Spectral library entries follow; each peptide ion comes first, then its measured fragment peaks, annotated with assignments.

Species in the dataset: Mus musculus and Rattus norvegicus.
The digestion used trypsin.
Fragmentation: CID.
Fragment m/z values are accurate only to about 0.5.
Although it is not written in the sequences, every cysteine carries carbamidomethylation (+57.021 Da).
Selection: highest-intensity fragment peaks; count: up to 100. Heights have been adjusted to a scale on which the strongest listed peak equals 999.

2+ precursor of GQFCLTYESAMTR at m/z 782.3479
276.12: 64 (y2)
308.06: 50
333.13: 51 (b3)
351.19: 22
407.21: 112 (y3)
421.26: 44
455.14: 34
465.28: 28 (a4)
478.26: 157 (y4)
479.34: 22 (y4 13C)
483.23: 55
493.13: 48 (b4)
498.24: 29
504.43: 22
515.22: 35
522.36: 23
554.28: 83
561.23: 34
565.30: 404 (y5)
566.38: 25 (y5 13C)
578.31: 55 (a5)
581.52: 24
588.29: 23 (b5-H2O)
589.23: 78 (b5-NH3)
590.49: 23
594.33: 23
598.34: 32
606.30: 116 (b5)
607.34: 57 (b5 13C)
616.38: 51
662.43: 28
672.14: 92
676.16: 47
680.85: 171 (y11-H2O 2+)
689.72: 409 (y11 2+)
690.41: 79
694.35: 532 (y6)
695.47: 38 (y6 13C)
702.61: 22
707.25: 128 (b6)
717.37: 24
720.57: 26
729.56: 38
730.62: 27
739.30: 23
741.75: 48
742.48: 26
744.58: 42
746.89: 35
747.51: 79
748.48: 27
750.76: 32
751.74: 24
752.53: 35
753.58: 40
755.89: 99
790.58: 22
807.30: 23
829.55: 27
835.40: 26
839.41: 35 (y7-H2O)
847.43: 155
852.35: 137 (b7-H2O)
853.40: 44
857.40: 690 (y7)
858.44: 22 (y7 13C)
867.72: 28
870.45: 81 (b7)
875.53: 24
881.57: 54
908.36: 26
912.98: 41
927.33: 22
931.56: 28
940.47: 68 (y8-H2O)
958.47: 999 (y8)
959.53: 75 (y8 13C)
964.58: 36
981.46: 92 (b8-H2O)
982.45: 38
990.61: 27
992.43: 34
999.43: 103 (b8)
1010.50: 97
1033.91: 71
1034.78: 32
1053.53: 71 (y9-H2O)
1064.64: 22
1068.48: 34 (b9-H2O)
1071.54: 433 (y9)
1072.61: 35 (y9 13C)
1081.52: 55
1086.43: 89 (b9)
1139.53: 35 (b10-H2O)
1157.57: 63 (b10)
1213.63: 57 (y10-H2O)
1231.61: 286 (y10)
1288.58: 51 (b11)
1378.63: 200 (y11)
1389.60: 40 (b12)
P(correct): 99%

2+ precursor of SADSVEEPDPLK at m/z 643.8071
228.07: 26
274.06: 40 (b3)
284.10: 31
298.24: 37
327.17: 83
339.18: 27
343.11: 25 (b4-H2O)
357.24: 56 (y3)
393.12: 31
398.21: 96
412.23: 43
416.22: 45
423.35: 25
424.23: 47
425.16: 38
432.30: 28 (a5)
440.29: 84
442.14: 113 (b5-H2O)
460.20: 64 (b5)
466.29: 52
483.35: 42
488.34: 60
494.33: 116
502.18: 29
503.13: 55
504.05: 26
508.06: 32
511.38: 999
512.18: 38
515.07: 26
516.17: 26
529.47: 30
534.32: 236
535.40: 43
543.60: 25
550.05: 23
550.85: 24
555.69: 62
561.62: 25
564.72: 33
567.77: 46
568.39: 76
569.32: 247 (y5)
571.28: 62 (b6-H2O)
581.54: 30
583.38: 26
585.38: 33
586.52: 42
589.38: 31
594.70: 32
598.47: 25
599.46: 29
601.32: 31
603.03: 46
603.95: 26
607.25: 40
608.34: 64
609.26: 38
611.21: 27
611.98: 51
613.26: 27
614.89: 63
616.20: 32
616.93: 216
617.89: 27
649.37: 31
655.14: 24
656.80: 43
657.42: 38
680.40: 50 (y6-H2O)
682.35: 30
698.43: 170 (y6)
700.40: 51
706.19: 32
709.35: 35
718.30: 80 (b7)
732.35: 34
752.32: 43
757.31: 54
764.72: 31
773.82: 355
778.51: 25
784.43: 26
786.36: 101
799.52: 63
809.42: 48 (y7-H2O)
827.40: 614 (y7)
842.80: 26
858.89: 42
878.57: 24
893.40: 144
894.46: 48
926.51: 84 (y8)
930.50: 32
1013.54: 76 (y9)
1081.60: 26
1082.63: 101
1083.73: 40
1128.52: 72 (y10)
1140.62: 27
P(correct): 99%

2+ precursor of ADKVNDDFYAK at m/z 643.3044
218.07: 33 (y2)
226.15: 81
279.15: 29
297.18: 67 (b3-H2O)
315.00: 40
371.18: 34
378.30: 52
381.20: 96 (y3)
391.45: 20
396.19: 174 (b4-H2O)
414.19: 268 (b4)
419.24: 40
426.14: 31
440.22: 29
457.44: 39
476.37: 22
478.56: 38
487.34: 56
492.27: 20
493.25: 22
498.36: 20
506.41: 21
511.43: 33
519.89: 26
526.27: 24
527.44: 25
528.29: 462 (y4 or b5)
529.19: 29
530.42: 28
537.19: 22
538.21: 40
541.69: 103
544.26: 25
546.45: 22
547.54: 20
550.27: 682 (y9 2+)
555.11: 37
556.19: 39
560.99: 31
563.31: 20
572.05: 63
577.44: 33
581.37: 29
589.45: 21
590.57: 36
595.12: 20
596.59: 24
598.51: 43
599.40: 38
602.93: 74
603.79: 124
604.97: 23
606.49: 28
607.73: 143 (y10 2+)
608.38: 74
609.38: 32
610.17: 53
610.98: 74
612.12: 47
612.98: 46
614.33: 36
615.38: 23
616.79: 89
620.63: 19
723.41: 25
740.32: 41
741.29: 35
758.31: 319 (y6)
775.74: 31
781.65: 21
785.22: 24
808.28: 19
809.43: 40
810.52: 27
833.66: 19
835.03: 33
848.43: 24
854.12: 20
855.32: 71 (y7-NH3)
866.52: 40
872.37: 999 (y7)
873.34: 47 (y7 13C)
882.36: 25
887.47: 24 (b8-H2O)
888.45: 23
905.42: 39 (b8)
923.55: 23
924.60: 26
925.45: 21
953.53: 37 (y8-H2O)
971.43: 632 (y8)
972.52: 24 (y8 13C)
1051.63: 39
1052.61: 23
1068.51: 54 (b9)
1099.59: 28 (y9)
1121.56: 34 (b10-H2O)
1122.57: 23 (b10-H2O 13C)
1138.61: 19
1139.50: 98 (b10)
P(correct): 99%